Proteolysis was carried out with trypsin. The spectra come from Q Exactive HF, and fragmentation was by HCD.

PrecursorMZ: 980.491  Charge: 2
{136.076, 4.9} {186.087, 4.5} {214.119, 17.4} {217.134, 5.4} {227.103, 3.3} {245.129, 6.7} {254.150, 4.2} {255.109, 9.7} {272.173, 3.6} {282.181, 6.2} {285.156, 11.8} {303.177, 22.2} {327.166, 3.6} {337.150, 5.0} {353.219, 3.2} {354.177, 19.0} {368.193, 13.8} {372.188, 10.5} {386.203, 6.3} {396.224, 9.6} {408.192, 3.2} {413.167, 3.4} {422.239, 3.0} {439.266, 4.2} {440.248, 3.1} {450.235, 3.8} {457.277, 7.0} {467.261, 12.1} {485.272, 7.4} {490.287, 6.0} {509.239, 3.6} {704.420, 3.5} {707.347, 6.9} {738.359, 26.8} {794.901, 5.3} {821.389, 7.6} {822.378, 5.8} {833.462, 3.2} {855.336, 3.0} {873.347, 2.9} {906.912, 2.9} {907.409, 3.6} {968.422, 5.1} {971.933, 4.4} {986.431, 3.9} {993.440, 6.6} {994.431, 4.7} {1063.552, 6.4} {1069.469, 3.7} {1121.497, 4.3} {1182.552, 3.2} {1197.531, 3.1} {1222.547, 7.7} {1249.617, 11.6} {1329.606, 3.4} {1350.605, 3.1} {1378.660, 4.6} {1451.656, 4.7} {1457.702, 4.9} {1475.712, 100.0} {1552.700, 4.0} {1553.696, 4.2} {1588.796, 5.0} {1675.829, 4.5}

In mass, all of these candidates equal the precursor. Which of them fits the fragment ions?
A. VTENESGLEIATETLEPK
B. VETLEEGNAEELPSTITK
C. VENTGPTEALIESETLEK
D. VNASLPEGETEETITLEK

D
Matched b and y ions by option: 0 for A, 0 for B, 1 for C and 15 for D.

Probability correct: 99%
Fragment matches: y4 = 490.287 | y6 +TI = 704.420 | y7 +E = 833.462 | y9 +TE = 1063.552 | y11 +GE = 1249.617 | y12 +E = 1378.660 | y13 +P = 1475.712 | y13²⁺ = 738.359 | y14 +L = 1588.796 | y14²⁺ = 794.901 | y15 +S = 1675.829 | b2 +VN = 214.119 | b3 +A = 285.156 | b4 +S = 372.188 | b5 +L = 485.272 | y13-H2O = 1457.702 | b4-H2O = 354.177 | b5-H2O = 467.261 | a5 = 457.277 | internal NA = 186.087 | internal PE = 227.103 | internal NASL = 386.203 | internal PEGE = 413.167